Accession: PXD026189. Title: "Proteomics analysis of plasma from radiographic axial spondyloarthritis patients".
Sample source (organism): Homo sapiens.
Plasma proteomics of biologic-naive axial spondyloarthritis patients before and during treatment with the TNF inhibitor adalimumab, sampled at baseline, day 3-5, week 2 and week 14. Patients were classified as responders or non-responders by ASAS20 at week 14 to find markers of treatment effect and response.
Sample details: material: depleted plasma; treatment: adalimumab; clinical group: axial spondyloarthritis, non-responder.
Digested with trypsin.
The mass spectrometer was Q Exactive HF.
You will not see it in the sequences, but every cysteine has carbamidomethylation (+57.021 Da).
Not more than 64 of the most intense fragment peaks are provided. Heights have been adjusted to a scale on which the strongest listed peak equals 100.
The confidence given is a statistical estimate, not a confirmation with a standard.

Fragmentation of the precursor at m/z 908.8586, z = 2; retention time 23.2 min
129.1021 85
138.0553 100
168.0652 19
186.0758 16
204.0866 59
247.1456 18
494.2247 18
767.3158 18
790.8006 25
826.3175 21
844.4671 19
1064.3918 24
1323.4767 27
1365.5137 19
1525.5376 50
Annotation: y12 1323.48, y14 +SD 1525.54, b4 494.22, b7 +ASD 767.32, b9 +CH 1064.39, b12 +GED 1365.51, b14++ +SQ 790.80, b15++ +A 826.32
Rank 1: KYSDASDCHGEDSQAF (very likely)
Molecular formula: C74H105N21O31S
Monoisotopic mass: 1815.7006 Da
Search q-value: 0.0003
Protein: Alpha-2-macroglobulin (A2M, P01023)
Residues: 271-286
Protein's organism: Homo sapiens
Termini: one end was not made by the enzyme